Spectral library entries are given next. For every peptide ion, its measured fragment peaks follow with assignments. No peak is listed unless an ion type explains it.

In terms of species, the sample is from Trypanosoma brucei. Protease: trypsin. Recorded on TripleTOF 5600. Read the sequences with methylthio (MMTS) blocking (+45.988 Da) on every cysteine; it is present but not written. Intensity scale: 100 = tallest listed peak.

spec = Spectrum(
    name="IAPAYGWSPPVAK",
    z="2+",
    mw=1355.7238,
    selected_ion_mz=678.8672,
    msms=[(129.102, 1, "y1-H2O"), (141.101, 4, "internal AP-CO"), (147.110, 1, "y1"), (157.135, 2, "a2"), (169.098, 6, "internal AP"), (185.131, 3, "b2"), (218.148, 2, "y2"), (282.178, 2, "b3"), (294.183, 2, "internal PPV"), (332.161, 9, "internal PAY"), (353.214, 3, "b4"), (365.220, 2, "internal PPVA"), (389.182, 5, "internal PAYG"), (403.197, 3, "internal APAY"), (414.269, 4, "y4"), (488.287, 4, "a5"), (511.323, 29, "y5"), (516.284, 6, "b5"), (573.303, 3, "b6"), (586.807, 100, "y11(2+)"), (598.354, 15, "y6"), (622.319, 4, "y12(2+)"), (662.298, 5, "internal PAYGWS"), (759.390, 4, "b7"), (784.437, 10, "y7"), (828.396, 2, "b8-H2O"), (841.458, 32, "y8"), (846.419, 4, "b8"), (1004.519, 32, "y9"), (1005.538, 3, "y9+i"), (1075.574, 8, "y10"), (1172.612, 21, "y11")]
)
Estimated confidence: almost certain

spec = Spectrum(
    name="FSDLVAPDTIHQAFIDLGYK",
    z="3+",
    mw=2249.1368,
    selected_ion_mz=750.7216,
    msms=[(120.080, 12, "immonium F"), (136.075, 2, "immonium Y"), (207.112, 5, "a2"), (213.083, 2, "internal PD"), (229.119, 4, "internal DL"), (235.111, 6, "b2"), (266.127, 3, "internal HQ"), (296.126, 3, "internal PDT-H2O"), (310.179, 4, "y2"), (314.132, 4, "internal PDT"), (316.148, 7, "internal SDL"), (328.182, 4, "internal DLV"), (332.121, 17, "b3-H2O"), (350.133, 45, "b3"), (367.196, 7, "y3"), (399.223, 4, "internal DLVA"), (415.213, 7, "internal SDLV"), (435.224, 24, "a4"), (463.217, 22, "b4"), (480.281, 19, "y4"), (484.222, 3, "internal HQAF"), (534.285, 11, "a5"), (544.281, 4, "b5-H2O"), (562.283, 20, "b5"), (564.270, 4, "internal PDTIH"), (595.301, 7, "y5"), (605.328, 4, "a6"), (615.304, 2, "b6-H2O"), (633.320, 10, "b6"), (708.391, 5, "y6"), (760.895, 3, "y13(2+)"), (763.369, 6, "b14-NH3(2+)"), (855.449, 5, "y7"), (926.481, 12, "y8"), (1037.519, 3, "y9-NH3"), (1054.552, 11, "y9"), (1191.618, 26, "y10"), (1405.750, 3, "y12"), (1599.807, 3, "y14-H2O"), (1617.825, 67, "y14"), (1670.841, 3, "y15-H2O"), (1688.855, 100, "y15"), (1787.925, 65, "y16"), (1901.010, 12, "y17"), (2016.041, 30, "y18"), (2103.076, 7, "y19"), (2250.138, 32, "precursor")]
)
Estimated confidence: almost certain